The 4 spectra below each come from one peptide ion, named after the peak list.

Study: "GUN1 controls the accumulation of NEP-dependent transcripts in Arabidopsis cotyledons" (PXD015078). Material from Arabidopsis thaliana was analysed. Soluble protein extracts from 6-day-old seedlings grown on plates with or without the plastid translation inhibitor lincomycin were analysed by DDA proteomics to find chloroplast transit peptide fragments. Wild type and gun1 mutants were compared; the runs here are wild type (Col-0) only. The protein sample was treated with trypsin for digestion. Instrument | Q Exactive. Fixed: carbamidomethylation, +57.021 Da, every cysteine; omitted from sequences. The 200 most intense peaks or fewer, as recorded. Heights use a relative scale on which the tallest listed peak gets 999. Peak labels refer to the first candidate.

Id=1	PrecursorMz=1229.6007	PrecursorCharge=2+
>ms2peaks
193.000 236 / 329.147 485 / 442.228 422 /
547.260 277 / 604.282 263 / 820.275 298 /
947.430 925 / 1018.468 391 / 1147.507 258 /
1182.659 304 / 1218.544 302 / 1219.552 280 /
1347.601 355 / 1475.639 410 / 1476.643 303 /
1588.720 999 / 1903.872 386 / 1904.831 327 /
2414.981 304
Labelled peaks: 547.260 [y7], 604.282 [y8 +G], 947.430 [y12], 1018.468 [y13 +A], 1147.507 [y14 +E], 1218.544 [y15 +A], 1347.601 [y16 +E], 1475.639 [y17 +Q], 1588.720 [y18 +L], 1903.872 [y21 +TDV], 329.147 [b3 +AEQ], 442.228 [b4 +L], 1219.552 [y15 isotope], 1476.643 [y17 isotope]
Call: AEQLITDVLQEAEAGNTAGSGGGGGR
Certainty: 0.90
Also possible: none

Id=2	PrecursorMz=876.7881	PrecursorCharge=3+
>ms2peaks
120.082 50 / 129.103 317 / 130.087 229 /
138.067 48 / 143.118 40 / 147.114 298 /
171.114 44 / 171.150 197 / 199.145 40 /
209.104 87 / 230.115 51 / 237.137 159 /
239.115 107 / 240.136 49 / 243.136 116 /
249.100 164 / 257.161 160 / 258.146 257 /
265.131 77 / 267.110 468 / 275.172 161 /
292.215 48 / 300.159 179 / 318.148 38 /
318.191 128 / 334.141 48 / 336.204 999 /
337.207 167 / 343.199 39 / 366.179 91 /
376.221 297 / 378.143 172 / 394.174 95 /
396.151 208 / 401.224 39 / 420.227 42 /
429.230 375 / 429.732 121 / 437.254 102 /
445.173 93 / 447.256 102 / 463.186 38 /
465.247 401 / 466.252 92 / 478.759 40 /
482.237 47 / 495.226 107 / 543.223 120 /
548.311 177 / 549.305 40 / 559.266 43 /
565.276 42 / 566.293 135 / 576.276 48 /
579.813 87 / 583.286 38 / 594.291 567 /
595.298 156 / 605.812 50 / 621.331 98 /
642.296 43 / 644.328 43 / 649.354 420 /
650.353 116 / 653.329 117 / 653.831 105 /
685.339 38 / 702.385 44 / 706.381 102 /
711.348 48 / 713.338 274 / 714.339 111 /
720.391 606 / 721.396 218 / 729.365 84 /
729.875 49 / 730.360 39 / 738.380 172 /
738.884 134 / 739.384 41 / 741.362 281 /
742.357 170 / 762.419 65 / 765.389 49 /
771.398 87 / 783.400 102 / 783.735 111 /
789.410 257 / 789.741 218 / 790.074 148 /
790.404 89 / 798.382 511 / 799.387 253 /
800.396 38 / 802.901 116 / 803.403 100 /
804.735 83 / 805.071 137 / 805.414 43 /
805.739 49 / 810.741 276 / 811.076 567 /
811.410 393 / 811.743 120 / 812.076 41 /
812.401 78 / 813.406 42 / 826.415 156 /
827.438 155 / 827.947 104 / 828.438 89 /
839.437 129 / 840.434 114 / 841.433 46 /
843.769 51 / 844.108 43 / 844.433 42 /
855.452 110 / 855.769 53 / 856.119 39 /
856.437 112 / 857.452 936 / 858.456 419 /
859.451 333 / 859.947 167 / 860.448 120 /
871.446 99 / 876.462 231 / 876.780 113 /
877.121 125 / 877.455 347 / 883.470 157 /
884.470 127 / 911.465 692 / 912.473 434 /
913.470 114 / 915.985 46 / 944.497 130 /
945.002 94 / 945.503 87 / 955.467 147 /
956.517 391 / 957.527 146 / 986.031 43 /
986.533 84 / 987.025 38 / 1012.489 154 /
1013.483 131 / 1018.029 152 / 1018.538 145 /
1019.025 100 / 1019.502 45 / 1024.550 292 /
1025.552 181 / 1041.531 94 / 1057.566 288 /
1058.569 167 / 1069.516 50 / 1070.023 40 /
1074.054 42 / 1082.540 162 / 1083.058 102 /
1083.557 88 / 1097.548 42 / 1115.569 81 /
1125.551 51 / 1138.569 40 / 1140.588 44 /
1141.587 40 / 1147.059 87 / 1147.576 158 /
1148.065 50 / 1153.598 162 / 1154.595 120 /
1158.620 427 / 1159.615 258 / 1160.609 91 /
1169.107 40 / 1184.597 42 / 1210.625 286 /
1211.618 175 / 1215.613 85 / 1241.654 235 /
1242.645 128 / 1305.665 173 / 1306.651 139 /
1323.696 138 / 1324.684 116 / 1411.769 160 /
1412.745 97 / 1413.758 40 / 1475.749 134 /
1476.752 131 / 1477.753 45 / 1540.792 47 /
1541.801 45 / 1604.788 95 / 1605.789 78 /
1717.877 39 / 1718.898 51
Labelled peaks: 147.114 [y1 +K], 275.172 [y2 +Q], 376.221 [y3 +T], 447.256 [y4 +A], 548.311 [y5 +T], 649.354 [y6 +T], 720.391 [y7 +A], 857.452 [y8 +H], 429.230 [y8++], 956.517 [y9 +V], 478.759 [y9++], 1057.566 [y10 +T], 1158.620 [y11 +T], 579.813 [y11++], 1305.665 [y12 +M(+15.99)], 653.329 [y12++], 1475.749 [y14 +GL], 738.380 [y14++], 1604.788 [y15 +E], 802.901 [y15++], 1717.877 [y16 +L], 915.985 [y17++ +I], 944.497 [y18++ +G], 1018.029 [y19++ +F], 1082.540 [y20++ +E], 1147.059 [y21++ +E], 1215.613 [y22++ +H], 810.741 [y22+++], 199.145 [b2 +VV], 336.204 [b3 +H], 465.247 [b4 +E], 594.291 [b5 +E], 741.362 [b6 +F], 798.382 [b7 +G], 911.465 [b8 +I], 1024.550 [b9 +L], 1153.598 [b10 +E], 1210.625 [b11 +G], 605.812 [b11++], 1323.696 [b12 +L], 129.103 [y1-H2O], 130.087 [y1-NH3], 257.161 [y2-H2O], 258.146 [y2-NH3], 702.385 [y7-H2O], 839.437 [y8-H2O], 420.227 [y8-H2O++], 1140.588 [y11-H2O], 1241.654 [y12-CH4SO], 621.331 [y12-CH4SO++], 644.328 [y12-H2O++], 706.381 [y14-CH4SO++], 729.365 [y14-H2O++], 1540.792 [y15-CH4SO], 986.031 [y19-CH4SO++], 1074.054 [y20-NH3++], 1138.569 [y21-NH3++], 318.191 [b3-H2O], 576.276 [b5-H2O], 171.150 [a2], 437.254 [a4], 566.293 [a5], 883.470 [a8], 855.452 [precursor-CH4SO+++], 876.780 [precursor+++], 143.118 [internal-GI-CO], 171.114 [internal-GI], 209.104 [internal-HA], 230.115 [internal-TQ], 237.137 [internal-VH], 239.115 [internal-HE-CO], 243.136 [internal-LE], 249.100 [internal-HE-H2O], 267.110 [internal-HE], 300.159 [internal-LEG], 318.148 [internal-GLM(+15.99)], 334.141 [internal-EFG], 366.179 [internal-VHE], 378.143 [internal-HEE-H2O], 396.151 [internal-HEE], 463.186 [internal-EEFG], 543.223 [internal-HEEF], 120.082 [immonium F], 337.207 [b3 isotope], 429.732 [y8++ isotope], 466.252 [b4 isotope], 595.298 [b5 isotope], 650.353 [y6 isotope], 653.831 [y12++ isotope], 721.396 [y7 isotope], 738.884 [y14++ isotope], 739.384 [y14++ 2nd isotope], 799.387 [b7 isotope], 800.396 [b7 2nd isotope], 803.403 [y15++ isotope], 811.076 [y22+++ isotope], 811.410 [y22+++ 2nd isotope], 811.743 [y22+++ 3rd isotope], 840.434 [y8-H2O isotope], 841.433 [y8-H2O 2nd isotope], 858.456 [y8 isotope], 877.121 [precursor+++ isotope], 877.455 [precursor+++ 2nd isotope], 884.470 [a8 isotope], 912.473 [b8 isotope], 913.470 [b8 2nd isotope], 945.002 [y18++ isotope], 945.503 [y18++ 2nd isotope], 957.527 [y9 isotope], 986.533 [y19-CH4SO++ isotope], 1018.538 [y19++ isotope], 1025.552 [b9 isotope], 1058.569 [y10 isotope], 1141.587 [y11-H2O isotope], 1154.595 [b10 isotope], 1159.615 [y11 isotope], 1160.609 [y11 2nd isotope], 1211.618 [b11 isotope], 1476.752 [y14 isotope], 1477.753 [y14 2nd isotope], 1541.801 [y15-CH4SO isotope], 1605.789 [y15 isotope]
Call: VVHEEFGILEGLM(+15.99)TTVHATTATQK
Certainty: 0.99
Also possible: none

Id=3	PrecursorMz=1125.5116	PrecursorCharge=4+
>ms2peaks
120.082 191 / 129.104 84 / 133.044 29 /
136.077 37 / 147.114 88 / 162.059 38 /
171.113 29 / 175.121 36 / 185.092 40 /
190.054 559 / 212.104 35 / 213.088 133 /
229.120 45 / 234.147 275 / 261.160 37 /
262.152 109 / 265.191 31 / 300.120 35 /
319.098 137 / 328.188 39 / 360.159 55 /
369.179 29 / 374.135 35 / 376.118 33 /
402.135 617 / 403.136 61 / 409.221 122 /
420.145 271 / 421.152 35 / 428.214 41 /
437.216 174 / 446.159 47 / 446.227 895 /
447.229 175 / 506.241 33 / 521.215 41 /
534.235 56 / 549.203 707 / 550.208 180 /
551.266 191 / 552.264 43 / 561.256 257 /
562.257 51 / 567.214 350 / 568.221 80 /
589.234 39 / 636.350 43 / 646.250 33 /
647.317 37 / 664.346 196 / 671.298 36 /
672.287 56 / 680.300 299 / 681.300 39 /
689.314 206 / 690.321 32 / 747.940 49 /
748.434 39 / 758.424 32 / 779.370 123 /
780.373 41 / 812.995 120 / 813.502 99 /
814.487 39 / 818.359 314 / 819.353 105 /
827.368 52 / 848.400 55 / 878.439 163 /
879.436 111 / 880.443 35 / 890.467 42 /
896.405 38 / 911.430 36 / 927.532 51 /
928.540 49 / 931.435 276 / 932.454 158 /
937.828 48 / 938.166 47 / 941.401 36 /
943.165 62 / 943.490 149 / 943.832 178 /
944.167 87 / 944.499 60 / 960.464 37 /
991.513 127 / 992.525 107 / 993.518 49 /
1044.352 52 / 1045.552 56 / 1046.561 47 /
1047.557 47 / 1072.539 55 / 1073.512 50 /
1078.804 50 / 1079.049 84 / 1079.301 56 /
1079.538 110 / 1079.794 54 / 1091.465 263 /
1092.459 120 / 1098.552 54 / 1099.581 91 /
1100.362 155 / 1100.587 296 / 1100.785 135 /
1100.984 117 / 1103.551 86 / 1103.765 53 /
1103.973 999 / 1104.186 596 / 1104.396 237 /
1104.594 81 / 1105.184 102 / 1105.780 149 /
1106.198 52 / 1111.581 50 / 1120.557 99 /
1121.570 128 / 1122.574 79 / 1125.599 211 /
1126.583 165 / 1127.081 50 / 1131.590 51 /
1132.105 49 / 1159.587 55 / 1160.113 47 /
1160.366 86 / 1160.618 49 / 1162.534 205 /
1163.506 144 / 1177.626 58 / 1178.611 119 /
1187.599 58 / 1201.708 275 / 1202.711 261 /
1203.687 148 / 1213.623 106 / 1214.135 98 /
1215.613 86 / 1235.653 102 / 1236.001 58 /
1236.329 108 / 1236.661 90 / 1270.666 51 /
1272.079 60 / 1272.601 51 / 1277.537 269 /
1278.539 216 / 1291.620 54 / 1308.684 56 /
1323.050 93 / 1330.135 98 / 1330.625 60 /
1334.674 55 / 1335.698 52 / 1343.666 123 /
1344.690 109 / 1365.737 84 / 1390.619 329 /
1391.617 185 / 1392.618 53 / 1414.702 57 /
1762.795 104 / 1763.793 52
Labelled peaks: 147.114 [y1 +K], 234.147 [y2 +S], 446.227 [y4 +PD], 561.256 [y5 +D], 689.314 [y6 +Q], 818.359 [y7 +E], 931.435 [y8 +L], 1091.465 [y9 +C], 1277.537 [y11 +DA], 1390.619 [y12 +L], 1762.795 [y16], 911.430 [y24+++], 190.054 [b1 +(+42.01)-M(+15.99)], 319.098 [b2 +E], 420.145 [b3 +T], 567.214 [b4 +F], 680.300 [b5 +L], 827.368 [b6 +F], 129.104 [y1-H2O], 428.214 [y4-H2O], 671.298 [y6-H2O], 672.287 [y6-NH3], 402.135 [b3-H2O], 549.203 [b4-H2O], 162.059 [a1], 171.113 [internal-AV], 185.092 [internal-PD-CO], 213.088 [internal-PD], 229.120 [internal-LD], 261.160 [internal-FL], 300.120 [internal-PDS], 328.188 [internal-VLD], 120.082 [immonium F], 133.044 [immonium C(cam)], 403.136 [b3-H2O isotope], 421.152 [b3 isotope], 447.229 [y4 isotope], 550.208 [b4-H2O isotope], 562.257 [y5 isotope], 568.221 [b4 isotope], 681.300 [b5 isotope], 690.321 [y6 isotope], 1092.459 [y9 isotope], 1278.539 [y11 isotope], 1391.617 [y12 isotope], 1392.618 [y12 2nd isotope], 1763.793 [y16 isotope]
Call: (+42.01)-M(+15.99)ETFLFTSESVNEGHPDKLCDQISDAVLDACLEQDPDSK
Certainty: 0.90
Also possible: none

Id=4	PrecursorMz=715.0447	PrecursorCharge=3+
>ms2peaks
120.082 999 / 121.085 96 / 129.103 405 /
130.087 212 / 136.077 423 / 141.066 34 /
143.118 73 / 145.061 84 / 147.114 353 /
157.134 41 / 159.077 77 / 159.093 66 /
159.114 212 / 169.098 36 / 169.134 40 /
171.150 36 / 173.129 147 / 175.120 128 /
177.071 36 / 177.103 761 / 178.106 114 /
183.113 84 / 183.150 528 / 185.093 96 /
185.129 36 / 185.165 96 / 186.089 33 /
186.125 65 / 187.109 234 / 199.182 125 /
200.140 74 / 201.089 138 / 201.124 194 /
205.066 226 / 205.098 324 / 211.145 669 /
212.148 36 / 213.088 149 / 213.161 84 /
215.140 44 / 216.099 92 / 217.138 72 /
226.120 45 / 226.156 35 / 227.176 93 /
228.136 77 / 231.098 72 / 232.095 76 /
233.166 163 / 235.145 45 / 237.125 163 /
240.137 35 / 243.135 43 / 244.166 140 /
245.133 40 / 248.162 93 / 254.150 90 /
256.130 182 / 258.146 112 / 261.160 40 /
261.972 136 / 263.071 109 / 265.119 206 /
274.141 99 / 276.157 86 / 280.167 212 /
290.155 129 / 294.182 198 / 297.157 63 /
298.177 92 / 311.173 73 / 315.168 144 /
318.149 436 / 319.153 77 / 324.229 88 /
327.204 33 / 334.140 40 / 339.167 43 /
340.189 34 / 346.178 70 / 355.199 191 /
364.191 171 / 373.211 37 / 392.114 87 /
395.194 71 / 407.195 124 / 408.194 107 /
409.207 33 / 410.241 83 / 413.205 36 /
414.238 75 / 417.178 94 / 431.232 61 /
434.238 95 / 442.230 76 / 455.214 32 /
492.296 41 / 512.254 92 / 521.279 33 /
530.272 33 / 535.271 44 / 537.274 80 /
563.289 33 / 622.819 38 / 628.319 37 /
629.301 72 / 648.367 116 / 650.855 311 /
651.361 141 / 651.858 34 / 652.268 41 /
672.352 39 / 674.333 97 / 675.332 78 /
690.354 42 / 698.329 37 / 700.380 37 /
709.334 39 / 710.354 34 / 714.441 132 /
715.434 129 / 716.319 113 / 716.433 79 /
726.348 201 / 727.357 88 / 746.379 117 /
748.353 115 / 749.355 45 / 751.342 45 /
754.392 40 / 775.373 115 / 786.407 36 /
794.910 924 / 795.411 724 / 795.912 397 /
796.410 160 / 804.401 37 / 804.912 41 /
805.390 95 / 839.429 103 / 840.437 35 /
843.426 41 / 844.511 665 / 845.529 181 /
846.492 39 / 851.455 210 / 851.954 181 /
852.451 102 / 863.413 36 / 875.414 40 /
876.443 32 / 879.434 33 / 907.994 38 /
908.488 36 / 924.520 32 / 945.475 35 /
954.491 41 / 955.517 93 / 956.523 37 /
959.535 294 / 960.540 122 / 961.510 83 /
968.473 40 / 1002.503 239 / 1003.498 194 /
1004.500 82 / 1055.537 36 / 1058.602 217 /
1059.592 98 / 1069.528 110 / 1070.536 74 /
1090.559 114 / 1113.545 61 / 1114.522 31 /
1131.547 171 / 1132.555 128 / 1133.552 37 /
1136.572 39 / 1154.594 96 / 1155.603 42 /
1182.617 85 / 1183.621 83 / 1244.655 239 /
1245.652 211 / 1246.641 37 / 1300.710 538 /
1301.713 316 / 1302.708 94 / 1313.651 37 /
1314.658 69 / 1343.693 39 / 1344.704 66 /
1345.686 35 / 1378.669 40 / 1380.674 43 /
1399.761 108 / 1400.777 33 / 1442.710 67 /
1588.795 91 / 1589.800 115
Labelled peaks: 147.114 [y1 +K], 276.157 [y2 +E], 407.195 [y3 +M], 746.379 [y6 +PEI], 875.414 [y7 +E], 1378.669 [y11], 1588.795 [y13 +PL], 794.910 [y13++], 851.455 [y14++ +I], 907.994 [y15++ +L], 145.061 [b2 +SG], 232.095 [b3 +S], 442.230 [b5 +PL], 129.103 [y1-H2O], 130.087 [y1-NH3], 258.146 [y2-H2O], 786.407 [y13-NH3++], 414.238 [a5], 120.082 [immonium F], 121.085 [immonium F isotope], 795.411 [y13++ isotope], 795.912 [y13++ 2nd isotope], 796.410 [y13++ 3rd isotope], 851.954 [y14++ isotope], 852.451 [y14++ 2nd isotope], 908.488 [y15++ isotope], 1589.800 [y13 isotope]
Call: SGSPLIPLAEFREPEIMEK
Certainty: 0.90
Also possible: none